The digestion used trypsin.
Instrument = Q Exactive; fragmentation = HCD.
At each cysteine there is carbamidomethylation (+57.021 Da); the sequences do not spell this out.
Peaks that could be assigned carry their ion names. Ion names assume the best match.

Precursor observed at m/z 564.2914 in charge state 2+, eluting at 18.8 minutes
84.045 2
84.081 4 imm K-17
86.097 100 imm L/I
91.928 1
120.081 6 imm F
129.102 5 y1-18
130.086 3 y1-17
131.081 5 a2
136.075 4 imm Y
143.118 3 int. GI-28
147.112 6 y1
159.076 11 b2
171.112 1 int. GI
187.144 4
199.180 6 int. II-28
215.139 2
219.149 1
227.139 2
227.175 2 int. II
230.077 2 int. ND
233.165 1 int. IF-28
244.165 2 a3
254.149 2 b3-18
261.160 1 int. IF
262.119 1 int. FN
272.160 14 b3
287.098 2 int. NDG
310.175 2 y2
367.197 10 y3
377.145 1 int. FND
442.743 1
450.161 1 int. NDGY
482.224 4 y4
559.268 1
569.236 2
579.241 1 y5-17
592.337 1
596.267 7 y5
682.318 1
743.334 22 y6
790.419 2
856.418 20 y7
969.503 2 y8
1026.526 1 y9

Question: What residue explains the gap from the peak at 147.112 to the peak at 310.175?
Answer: The difference is 163.063, which corresponds to tyrosine (Y), residue mass 163.063.

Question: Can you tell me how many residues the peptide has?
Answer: A total of 10 residues.

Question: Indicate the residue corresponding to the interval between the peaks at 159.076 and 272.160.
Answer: They sit 113.084 apart, and that matches leucine or isoleucine (L/I) (residue mass 113.084).

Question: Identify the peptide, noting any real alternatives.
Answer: {"TGIIFNDGYK": "99%"}

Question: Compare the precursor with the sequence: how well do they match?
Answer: The deviation from the calculated m/z of 564.2902 is +2.1 ppm.